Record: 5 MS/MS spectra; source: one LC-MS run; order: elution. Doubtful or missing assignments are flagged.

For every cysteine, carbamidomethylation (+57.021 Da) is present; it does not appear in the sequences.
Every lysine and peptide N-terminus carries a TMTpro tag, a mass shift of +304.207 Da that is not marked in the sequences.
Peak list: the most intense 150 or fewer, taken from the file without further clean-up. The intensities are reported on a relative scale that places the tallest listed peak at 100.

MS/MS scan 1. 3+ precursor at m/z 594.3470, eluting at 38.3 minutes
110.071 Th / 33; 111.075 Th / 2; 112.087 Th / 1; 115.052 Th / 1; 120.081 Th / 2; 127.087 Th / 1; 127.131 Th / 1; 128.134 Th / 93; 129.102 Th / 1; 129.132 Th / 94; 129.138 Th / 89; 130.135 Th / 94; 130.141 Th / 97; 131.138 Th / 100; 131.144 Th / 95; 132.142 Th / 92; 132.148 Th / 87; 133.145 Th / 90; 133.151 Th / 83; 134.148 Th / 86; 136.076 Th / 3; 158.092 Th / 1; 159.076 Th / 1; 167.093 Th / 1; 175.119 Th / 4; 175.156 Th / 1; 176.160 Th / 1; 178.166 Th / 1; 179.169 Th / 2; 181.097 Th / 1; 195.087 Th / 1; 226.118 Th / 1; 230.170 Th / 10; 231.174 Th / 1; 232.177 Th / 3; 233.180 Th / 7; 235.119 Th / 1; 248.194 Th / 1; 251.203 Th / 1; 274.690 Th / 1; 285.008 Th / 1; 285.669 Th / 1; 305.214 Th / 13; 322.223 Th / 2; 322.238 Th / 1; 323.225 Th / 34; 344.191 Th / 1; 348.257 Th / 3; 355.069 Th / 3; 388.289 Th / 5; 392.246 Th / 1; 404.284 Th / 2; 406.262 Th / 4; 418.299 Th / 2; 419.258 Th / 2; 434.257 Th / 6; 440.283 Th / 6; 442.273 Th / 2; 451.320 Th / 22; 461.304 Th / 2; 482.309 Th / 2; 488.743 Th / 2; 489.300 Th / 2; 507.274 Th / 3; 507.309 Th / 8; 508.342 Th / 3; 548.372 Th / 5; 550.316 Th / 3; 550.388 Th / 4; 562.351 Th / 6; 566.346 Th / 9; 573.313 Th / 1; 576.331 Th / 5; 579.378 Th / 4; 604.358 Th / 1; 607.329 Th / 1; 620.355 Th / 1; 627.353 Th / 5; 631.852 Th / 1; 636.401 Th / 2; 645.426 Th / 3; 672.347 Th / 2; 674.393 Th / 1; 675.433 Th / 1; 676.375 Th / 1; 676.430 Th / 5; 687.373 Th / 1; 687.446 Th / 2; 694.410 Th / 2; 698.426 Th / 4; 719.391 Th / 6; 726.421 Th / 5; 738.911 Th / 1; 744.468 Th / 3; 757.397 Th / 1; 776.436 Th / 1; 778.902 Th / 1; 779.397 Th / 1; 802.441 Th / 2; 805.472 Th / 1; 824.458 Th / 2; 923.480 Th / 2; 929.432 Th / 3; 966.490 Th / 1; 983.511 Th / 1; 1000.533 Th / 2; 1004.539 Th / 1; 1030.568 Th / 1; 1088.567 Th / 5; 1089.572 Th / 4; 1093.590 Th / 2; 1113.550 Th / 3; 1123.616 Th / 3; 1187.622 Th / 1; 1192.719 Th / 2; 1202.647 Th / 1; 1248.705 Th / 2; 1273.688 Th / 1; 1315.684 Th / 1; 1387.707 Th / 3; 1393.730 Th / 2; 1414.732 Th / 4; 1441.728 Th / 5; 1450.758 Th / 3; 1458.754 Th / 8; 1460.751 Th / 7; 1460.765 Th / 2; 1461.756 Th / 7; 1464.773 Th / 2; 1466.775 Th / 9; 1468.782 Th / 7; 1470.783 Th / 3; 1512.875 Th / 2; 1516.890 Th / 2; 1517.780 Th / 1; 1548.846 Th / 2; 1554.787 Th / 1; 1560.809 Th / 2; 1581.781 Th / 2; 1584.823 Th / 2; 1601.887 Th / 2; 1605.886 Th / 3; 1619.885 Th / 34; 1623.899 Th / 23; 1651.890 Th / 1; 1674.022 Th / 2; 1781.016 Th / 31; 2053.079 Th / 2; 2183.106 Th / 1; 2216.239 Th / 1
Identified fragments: 451.320 -> y1+ +K | 579.378 -> y2+ +Q | 636.401 -> y3+ +G | 418.299 -> b1+ +L | 645.426 -> b3+ +AR | 323.225 -> b3++ | 573.313 -> b8++ | 1202.647 -> b9+ +G | 562.351 -> y2-NH3+ | 1781.016 -> parent+ | 112.087 -> immonium R-NH3 | 305.214 -> intact tag | 127.131 -> reporter ion | 128.134 -> reporter ion | 129.132 -> reporter ion | 129.138 -> reporter ion | 130.135 -> reporter ion | 130.141 -> reporter ion | 131.138 -> reporter ion | 131.144 -> reporter ion | 132.142 -> reporter ion | 132.148 -> reporter ion | 133.145 -> reporter ion | 133.151 -> reporter ion | 134.148 -> reporter ion
Shortlist:
1. LARQNSNGGQK [0.40]

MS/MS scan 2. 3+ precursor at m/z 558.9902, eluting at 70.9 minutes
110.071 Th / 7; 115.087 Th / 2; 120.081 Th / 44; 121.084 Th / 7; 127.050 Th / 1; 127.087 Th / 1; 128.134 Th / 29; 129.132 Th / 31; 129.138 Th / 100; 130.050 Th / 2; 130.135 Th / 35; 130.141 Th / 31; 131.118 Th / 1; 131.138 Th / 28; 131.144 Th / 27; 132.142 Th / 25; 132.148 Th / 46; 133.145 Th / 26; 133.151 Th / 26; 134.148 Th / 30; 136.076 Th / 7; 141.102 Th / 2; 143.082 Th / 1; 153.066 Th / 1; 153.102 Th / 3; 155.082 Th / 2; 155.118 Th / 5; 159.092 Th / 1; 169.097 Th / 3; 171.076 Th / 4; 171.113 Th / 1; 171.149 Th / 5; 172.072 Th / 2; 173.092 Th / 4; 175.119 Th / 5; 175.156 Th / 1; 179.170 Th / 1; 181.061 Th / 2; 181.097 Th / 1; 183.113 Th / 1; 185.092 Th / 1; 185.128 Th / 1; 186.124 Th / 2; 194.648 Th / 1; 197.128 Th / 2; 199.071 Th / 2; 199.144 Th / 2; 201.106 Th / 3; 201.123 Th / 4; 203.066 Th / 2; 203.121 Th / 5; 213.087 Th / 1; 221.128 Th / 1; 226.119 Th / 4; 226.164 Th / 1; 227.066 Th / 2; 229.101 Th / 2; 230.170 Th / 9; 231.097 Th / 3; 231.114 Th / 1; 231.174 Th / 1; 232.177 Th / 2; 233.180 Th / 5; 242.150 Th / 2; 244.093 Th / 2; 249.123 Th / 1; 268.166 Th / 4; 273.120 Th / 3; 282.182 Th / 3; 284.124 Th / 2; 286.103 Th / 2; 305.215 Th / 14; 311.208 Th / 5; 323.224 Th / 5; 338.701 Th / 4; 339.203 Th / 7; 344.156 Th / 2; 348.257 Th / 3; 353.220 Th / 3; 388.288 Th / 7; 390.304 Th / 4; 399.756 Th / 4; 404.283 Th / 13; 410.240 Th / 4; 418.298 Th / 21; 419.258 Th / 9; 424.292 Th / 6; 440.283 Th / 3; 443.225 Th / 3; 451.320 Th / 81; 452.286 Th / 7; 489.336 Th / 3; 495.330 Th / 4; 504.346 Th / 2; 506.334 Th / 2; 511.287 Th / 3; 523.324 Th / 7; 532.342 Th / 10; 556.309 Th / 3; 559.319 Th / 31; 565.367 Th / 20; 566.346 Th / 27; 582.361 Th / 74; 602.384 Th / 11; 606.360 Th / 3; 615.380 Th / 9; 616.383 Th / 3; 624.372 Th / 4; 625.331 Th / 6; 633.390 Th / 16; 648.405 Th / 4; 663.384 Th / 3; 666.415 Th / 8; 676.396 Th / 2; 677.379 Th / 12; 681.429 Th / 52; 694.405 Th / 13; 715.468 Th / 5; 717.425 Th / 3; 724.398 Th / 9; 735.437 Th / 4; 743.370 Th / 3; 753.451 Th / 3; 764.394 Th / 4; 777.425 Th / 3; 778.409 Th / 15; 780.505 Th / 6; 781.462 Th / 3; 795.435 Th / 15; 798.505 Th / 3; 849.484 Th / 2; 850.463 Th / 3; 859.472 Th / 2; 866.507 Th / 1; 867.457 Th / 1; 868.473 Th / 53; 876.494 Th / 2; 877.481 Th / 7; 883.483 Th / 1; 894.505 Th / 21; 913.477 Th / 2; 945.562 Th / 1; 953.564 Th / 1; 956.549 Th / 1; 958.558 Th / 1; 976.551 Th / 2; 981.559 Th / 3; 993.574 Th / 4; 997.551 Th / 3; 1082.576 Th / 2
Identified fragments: 451.320 -> y1+ +K | 226.164 -> y1++ | 566.346 -> y2+ +D | 694.405 -> y3+ +Q | 418.298 -> b1+ +L | 565.367 -> b2+ +F | 666.415 -> b3+ +T | 753.451 -> b4+ +S | 868.473 -> b5+ +D | 981.559 -> b6+ +L | 676.396 -> y3-H2O+ | 677.379 -> y3-NH3+ | 338.701 -> y3-H2O++ | 648.405 -> b3-H2O+ | 735.437 -> b4-H2O+ | 850.463 -> b5-H2O+ | 390.304 -> a1+ | 953.564 -> a6+ | 120.081 -> immonium F | 305.215 -> intact tag | 128.134 -> reporter ion | 129.132 -> reporter ion | 129.138 -> reporter ion | 130.135 -> reporter ion | 130.141 -> reporter ion | 131.138 -> reporter ion | 131.144 -> reporter ion | 132.142 -> reporter ion | 132.148 -> reporter ion | 133.145 -> reporter ion | 133.151 -> reporter ion | 134.148 -> reporter ion | 121.084 -> immonium F M+1
Shortlist:
1. LFTSDLQDK [0.98]
Molecular formula: C63[13C]14H125N13[15N]4O23
Calculated mass: 1673.9485 Da
Precursor error: +0.1 ppm
Cleavages seen: 8 of 8
Protein match: Nucleoporin 37 (Nup37, A0A8I6GDJ4)
Residues: 106-114

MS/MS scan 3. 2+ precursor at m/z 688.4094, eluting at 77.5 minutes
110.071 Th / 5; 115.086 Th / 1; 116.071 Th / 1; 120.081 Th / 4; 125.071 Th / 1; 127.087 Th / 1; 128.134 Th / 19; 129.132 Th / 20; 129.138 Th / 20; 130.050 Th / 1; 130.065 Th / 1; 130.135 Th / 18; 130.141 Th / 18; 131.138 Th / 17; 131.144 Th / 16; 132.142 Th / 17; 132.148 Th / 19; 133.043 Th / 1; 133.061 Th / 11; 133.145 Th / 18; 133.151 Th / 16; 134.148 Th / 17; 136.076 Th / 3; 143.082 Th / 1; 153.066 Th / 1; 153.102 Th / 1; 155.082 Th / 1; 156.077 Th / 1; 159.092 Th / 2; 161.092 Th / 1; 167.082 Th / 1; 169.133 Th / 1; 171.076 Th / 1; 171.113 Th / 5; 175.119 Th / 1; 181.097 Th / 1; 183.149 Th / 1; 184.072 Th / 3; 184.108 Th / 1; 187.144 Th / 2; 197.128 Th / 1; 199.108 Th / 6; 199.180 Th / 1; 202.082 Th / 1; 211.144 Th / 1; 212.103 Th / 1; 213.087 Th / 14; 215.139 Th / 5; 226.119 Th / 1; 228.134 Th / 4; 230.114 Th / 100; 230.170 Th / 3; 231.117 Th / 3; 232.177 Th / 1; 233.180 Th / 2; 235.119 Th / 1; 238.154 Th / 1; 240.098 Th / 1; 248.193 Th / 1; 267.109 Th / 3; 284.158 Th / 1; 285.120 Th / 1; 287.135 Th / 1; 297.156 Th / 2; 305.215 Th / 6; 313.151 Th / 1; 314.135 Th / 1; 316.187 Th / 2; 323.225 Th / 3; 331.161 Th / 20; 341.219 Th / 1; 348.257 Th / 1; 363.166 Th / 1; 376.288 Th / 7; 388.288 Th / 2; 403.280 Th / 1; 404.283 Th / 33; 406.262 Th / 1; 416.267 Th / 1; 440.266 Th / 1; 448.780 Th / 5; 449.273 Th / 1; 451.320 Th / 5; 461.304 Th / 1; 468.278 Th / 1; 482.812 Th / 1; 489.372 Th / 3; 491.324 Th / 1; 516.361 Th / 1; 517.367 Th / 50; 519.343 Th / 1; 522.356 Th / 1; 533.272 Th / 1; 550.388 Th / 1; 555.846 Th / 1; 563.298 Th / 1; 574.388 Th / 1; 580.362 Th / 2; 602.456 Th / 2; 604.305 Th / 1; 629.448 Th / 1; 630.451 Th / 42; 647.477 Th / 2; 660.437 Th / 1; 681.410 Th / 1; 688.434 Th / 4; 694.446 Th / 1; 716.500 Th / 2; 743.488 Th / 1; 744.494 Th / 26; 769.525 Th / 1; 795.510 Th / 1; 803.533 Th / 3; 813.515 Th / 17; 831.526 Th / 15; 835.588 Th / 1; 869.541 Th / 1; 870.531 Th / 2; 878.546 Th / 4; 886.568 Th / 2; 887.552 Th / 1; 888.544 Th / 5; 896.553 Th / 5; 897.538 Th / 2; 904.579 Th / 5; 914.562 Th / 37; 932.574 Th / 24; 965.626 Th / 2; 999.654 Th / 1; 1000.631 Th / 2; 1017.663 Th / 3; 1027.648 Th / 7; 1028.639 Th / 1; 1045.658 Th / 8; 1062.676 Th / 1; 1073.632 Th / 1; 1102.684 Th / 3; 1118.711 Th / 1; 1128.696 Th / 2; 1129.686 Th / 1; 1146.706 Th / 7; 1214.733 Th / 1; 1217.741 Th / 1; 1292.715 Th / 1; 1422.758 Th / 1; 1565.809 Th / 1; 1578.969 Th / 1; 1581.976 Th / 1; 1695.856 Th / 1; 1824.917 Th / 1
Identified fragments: -
Shortlist: no reliable match

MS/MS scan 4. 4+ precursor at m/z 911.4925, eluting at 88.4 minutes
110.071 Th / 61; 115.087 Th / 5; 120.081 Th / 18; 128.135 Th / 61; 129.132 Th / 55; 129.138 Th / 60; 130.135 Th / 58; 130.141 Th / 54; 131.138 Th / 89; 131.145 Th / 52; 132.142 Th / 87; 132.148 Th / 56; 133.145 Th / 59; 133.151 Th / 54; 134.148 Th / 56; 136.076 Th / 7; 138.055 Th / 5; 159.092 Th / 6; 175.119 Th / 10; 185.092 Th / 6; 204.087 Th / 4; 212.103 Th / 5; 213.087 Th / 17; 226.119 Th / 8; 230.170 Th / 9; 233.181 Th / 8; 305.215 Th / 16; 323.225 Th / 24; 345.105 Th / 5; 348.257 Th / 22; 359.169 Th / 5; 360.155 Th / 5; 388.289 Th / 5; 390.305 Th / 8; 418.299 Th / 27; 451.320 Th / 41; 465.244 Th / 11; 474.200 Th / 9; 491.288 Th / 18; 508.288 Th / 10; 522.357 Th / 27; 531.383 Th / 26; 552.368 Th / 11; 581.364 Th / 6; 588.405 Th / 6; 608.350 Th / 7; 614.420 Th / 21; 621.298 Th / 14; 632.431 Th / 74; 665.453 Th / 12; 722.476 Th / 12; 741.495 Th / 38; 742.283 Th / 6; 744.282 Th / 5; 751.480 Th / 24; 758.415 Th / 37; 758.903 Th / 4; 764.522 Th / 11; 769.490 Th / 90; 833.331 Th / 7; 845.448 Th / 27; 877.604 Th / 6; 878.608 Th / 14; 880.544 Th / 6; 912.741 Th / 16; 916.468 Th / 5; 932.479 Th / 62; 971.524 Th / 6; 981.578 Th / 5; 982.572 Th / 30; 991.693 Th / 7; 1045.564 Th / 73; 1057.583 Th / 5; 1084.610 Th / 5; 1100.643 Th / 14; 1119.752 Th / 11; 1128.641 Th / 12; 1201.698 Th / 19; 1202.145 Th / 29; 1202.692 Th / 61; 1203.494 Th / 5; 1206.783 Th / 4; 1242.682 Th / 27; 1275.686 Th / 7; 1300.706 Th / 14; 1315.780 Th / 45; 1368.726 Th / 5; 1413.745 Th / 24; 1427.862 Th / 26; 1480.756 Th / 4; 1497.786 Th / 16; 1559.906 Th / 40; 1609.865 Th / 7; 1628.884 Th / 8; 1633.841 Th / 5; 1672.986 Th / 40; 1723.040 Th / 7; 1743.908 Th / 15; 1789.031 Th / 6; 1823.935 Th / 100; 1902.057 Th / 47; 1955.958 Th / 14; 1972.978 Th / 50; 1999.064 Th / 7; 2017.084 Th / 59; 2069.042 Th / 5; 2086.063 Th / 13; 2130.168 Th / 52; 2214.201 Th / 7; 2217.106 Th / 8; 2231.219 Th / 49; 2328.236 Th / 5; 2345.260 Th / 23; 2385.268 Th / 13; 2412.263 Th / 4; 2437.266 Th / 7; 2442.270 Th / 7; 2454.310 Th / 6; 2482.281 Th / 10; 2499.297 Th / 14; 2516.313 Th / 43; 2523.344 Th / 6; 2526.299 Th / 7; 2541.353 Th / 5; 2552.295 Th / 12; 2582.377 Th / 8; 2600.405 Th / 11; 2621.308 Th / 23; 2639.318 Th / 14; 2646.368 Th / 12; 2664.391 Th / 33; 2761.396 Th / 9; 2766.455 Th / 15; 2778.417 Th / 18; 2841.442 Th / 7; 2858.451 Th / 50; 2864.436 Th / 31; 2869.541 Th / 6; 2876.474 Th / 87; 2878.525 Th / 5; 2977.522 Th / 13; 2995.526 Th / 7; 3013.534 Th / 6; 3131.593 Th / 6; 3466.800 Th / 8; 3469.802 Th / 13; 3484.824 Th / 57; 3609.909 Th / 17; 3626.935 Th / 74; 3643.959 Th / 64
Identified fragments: -
Shortlist: no reliable match

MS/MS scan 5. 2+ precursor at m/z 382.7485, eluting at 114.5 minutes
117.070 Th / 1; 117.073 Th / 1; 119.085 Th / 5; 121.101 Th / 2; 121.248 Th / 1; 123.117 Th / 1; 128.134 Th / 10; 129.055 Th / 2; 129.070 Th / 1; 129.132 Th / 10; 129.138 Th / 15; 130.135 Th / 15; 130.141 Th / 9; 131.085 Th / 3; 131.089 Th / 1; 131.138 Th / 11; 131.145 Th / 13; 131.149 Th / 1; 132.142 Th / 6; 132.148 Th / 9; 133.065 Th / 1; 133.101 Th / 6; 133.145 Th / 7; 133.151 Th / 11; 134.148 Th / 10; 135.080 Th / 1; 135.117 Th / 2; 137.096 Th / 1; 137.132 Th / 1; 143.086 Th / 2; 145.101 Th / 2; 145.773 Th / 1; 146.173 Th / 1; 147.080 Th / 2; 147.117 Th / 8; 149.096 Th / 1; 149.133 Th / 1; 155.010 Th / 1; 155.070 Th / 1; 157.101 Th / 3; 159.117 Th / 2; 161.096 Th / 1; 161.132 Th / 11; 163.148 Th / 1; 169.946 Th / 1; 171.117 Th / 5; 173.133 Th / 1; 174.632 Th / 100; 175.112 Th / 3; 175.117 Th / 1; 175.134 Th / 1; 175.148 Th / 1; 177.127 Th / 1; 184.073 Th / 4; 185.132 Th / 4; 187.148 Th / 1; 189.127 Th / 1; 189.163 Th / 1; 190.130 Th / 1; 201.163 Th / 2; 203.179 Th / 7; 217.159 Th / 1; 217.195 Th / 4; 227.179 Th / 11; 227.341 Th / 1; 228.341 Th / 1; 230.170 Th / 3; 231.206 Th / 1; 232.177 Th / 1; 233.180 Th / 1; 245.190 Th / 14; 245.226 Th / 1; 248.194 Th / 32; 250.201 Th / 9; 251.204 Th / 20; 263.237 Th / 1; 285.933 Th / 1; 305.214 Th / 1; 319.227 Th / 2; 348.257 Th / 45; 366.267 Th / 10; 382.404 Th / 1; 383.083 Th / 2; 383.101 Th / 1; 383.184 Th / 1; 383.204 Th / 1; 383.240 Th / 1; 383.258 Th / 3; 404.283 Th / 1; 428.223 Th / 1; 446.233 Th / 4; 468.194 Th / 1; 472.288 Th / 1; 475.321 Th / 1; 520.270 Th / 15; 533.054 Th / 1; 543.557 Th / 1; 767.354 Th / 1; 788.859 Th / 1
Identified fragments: -
Shortlist: no reliable match

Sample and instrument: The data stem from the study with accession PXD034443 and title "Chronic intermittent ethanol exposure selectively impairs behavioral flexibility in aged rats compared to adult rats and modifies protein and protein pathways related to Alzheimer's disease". The sample was taken from Rattus norvegicus. Conditions of this sample: material: hippocampus; time: aged (70 weeks old at start); tmt mix: ethanol gavage and water gavage rats; fraction: 9. Digestion: trypsin. Instrument of acquisition: Q Exactive HF.